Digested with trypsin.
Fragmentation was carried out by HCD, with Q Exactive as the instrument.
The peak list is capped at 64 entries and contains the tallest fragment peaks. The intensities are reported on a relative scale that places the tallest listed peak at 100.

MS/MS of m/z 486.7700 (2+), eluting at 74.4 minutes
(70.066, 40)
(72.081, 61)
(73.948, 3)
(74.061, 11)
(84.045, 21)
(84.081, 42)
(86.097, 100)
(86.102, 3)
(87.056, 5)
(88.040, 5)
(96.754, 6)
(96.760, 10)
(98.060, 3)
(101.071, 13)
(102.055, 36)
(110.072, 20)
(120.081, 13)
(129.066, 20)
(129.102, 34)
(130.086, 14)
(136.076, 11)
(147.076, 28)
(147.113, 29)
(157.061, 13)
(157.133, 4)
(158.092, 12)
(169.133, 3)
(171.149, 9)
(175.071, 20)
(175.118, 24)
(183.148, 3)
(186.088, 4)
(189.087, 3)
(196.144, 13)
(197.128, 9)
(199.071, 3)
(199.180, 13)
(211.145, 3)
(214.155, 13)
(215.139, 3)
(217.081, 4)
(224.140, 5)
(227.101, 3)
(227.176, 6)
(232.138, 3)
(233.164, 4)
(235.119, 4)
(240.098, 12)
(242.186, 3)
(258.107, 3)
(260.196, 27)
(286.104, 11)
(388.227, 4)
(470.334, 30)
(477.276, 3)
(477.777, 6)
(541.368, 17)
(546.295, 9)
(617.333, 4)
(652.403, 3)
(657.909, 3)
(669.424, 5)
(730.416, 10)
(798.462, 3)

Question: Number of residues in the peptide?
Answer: It contains 9 residues.

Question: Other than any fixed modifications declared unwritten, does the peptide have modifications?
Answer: No, there is none to report.

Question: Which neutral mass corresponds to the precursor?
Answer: By the relation M = (m/z − 1.00728) × 2, M is 971.525 Da.

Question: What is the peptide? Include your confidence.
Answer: SSEQAPLLK (confidence 99%)

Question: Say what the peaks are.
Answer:
m/z 70.066: Imm-P
m/z 84.045: Imm-E-H2O
m/z 84.081: Imm-K-NH3
m/z 86.097: Imm-L/I
m/z 101.071: Imm-Q
m/z 102.055: Imm-E
m/z 129.102: y1-H2O
m/z 130.086: y1-NH3
m/z 147.076: a2
m/z 147.113: y1
m/z 157.061: b2-H2O
m/z 175.071: b2
m/z 242.186: y2-H2O
m/z 260.196: y2
m/z 286.104: b3-H2O
m/z 470.334: y4
m/z 541.368: y5
m/z 652.403: y6-NH3
m/z 669.424: y6
m/z 798.462: y7

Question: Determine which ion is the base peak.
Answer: Ion Imm-L/I is the peak at m/z 86.097: the immonium ion of leucine or isoleucine.

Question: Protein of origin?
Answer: Uncharacterized protein (TRIADDRAFT_20426, B3RNS4, Trichoplax adhaerens), residues 67 to 75.

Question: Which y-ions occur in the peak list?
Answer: y1, y2, y4, y5, y6 and y7.

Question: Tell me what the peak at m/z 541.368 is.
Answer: The peak at m/z 541.368 is y5: the last 5 residues (APLLK), charge 1+.